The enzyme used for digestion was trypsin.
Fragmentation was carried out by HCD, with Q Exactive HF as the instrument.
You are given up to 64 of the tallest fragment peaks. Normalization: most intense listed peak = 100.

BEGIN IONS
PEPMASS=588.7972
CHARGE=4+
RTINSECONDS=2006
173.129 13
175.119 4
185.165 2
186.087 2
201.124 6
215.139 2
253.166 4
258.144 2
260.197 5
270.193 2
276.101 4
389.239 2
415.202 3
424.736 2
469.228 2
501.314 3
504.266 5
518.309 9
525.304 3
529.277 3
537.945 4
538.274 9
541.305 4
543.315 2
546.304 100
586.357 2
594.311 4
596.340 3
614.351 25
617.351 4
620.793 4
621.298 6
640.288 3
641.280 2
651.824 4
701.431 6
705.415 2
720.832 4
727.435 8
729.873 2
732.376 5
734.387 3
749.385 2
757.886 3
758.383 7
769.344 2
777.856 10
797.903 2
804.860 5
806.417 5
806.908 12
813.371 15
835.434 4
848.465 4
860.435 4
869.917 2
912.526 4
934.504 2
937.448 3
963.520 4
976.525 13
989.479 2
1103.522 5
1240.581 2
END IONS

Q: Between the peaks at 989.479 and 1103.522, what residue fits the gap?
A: Taking the difference yields 114.043, in agreement with asparagine (N), residue mass 114.043.

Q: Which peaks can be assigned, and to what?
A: 260.197 y2 | 389.239 y3 | 504.266 y4 | 617.351 y5 | 732.376 y6 | 860.435 y8 | 989.479 y9 | 1103.522 y10 | 1240.581 y11 | 620.793 y11²⁺ | 720.832 y13²⁺ | 777.856 y14²⁺ | 813.371 y15²⁺ | 869.917 y16²⁺ | 543.315 b5 | 614.351 b6 | 727.435 b7 | 769.344 y14-NH3²⁺ | 804.860 y15-NH3²⁺ | 525.304 b5-H2O | 596.340 b6-H2O | 586.357 a6 | 621.298 y11²⁺ isotope

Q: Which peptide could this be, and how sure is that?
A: KVVESAIANAEHNEGADIDELK, confident, 99%

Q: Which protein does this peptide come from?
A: Large ribosomal subunit protein uL22 (rplV, Q0K624), residues 49 to 70.

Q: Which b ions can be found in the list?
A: b5, b6 and b7.